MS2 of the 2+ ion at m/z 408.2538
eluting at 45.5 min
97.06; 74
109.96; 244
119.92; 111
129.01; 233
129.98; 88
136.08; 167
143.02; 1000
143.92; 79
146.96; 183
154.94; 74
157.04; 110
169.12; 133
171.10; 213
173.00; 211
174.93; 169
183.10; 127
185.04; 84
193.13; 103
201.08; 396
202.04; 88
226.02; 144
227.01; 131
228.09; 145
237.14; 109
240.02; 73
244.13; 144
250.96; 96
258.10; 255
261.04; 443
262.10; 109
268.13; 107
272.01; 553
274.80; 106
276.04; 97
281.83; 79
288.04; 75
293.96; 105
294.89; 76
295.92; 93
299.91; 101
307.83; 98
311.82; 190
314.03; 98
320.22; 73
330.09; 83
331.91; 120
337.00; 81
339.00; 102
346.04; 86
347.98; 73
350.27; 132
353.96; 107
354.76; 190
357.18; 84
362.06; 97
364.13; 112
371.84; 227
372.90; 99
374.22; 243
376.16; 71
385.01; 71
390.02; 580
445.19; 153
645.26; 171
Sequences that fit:
  AVSLALNK, confident, 99%
Modifications: none; Chemical formula: C36H66N10O11; Precursor mass error: +2.2 ppm; Bond coverage: 6 of 7; Measured neutral mass: 814.493 Da; Order not shown by the fragments: A1-V2
Peak identities: 129.01 y1-H2O; 143.02 a2; 146.96 y1; 171.10 b2; 240.02 b3-H2O; 258.10 b3; 261.04 y2; 357.18 y3-NH3; 374.22 y3; 445.19 y4; 645.26 y6

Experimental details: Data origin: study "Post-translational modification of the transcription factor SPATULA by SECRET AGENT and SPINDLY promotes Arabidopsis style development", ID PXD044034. Sample organism: Arabidopsis thaliana. The sample was digested using trypsin. Which instrument and fragmentation? Orbitrap Fusion and HCD. The fragment scans are low resolution (about ±0.5 m/z).